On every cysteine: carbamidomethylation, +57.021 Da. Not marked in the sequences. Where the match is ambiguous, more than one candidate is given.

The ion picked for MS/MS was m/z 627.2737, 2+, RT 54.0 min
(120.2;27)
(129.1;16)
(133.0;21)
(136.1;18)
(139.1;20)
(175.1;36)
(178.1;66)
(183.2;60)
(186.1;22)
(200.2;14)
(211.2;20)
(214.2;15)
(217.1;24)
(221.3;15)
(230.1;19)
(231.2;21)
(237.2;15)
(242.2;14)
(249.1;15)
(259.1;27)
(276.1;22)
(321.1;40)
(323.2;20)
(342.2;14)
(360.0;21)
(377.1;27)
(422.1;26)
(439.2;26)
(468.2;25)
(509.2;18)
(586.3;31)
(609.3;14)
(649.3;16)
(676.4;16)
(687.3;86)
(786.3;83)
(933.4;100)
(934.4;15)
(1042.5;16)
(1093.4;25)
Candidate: CCFVTFYTR, probability 99%
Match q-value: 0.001
Observed mass: 1252.533 Da
Peptide ends: one end was not made by the enzyme
Marked peaks:
(120.2;27) none
(129.1;16) none
(133.0;21) a1
(136.1;18) immonium Y
(139.1;20) none
(175.1;36) y1
(178.1;66) none
(183.2;60) none
(186.1;22) none
(200.2;14) none
(211.2;20) none
(214.2;15) none
(217.1;24) none
(221.3;15) none
(230.1;19) none
(231.2;21) none
(237.2;15) none
(242.2;14) none
(249.1;15) none
(259.1;27) y2-NH3
(276.1;22) y2
(321.1;40) b2
(323.2;20) none
(342.2;14) none
(360.0;21) none
(377.1;27) none
(422.1;26) y3-NH3
(439.2;26) y3
(468.2;25) b3
(509.2;18) none
(586.3;31) y4
(609.3;14) none
(649.3;16) none
(676.4;16) none
(687.3;86) y5
(786.3;83) y6
(933.4;100) y7
(934.4;15) y7 isotope
(1042.5;16) none
(1093.4;25) y8

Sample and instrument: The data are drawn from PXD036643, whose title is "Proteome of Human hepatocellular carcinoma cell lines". The sample was sourced from Homo sapiens. Recorded for this sample: run type: fraction series; strain: HCCLM3; material: cultured cells; health: hepatocellular carcinoma; medium: DMEM with 10% fetal bovine serum; extract: whole-cell lysate tryptic peptides, high-pH reversed-phase fractionated; fraction: 6. Digest: trypsin. Mass spectrometer Q Exactive HF, fragmentation HCD. Low-resolution MS/MS; allow 0.5 m/z on fragment masses.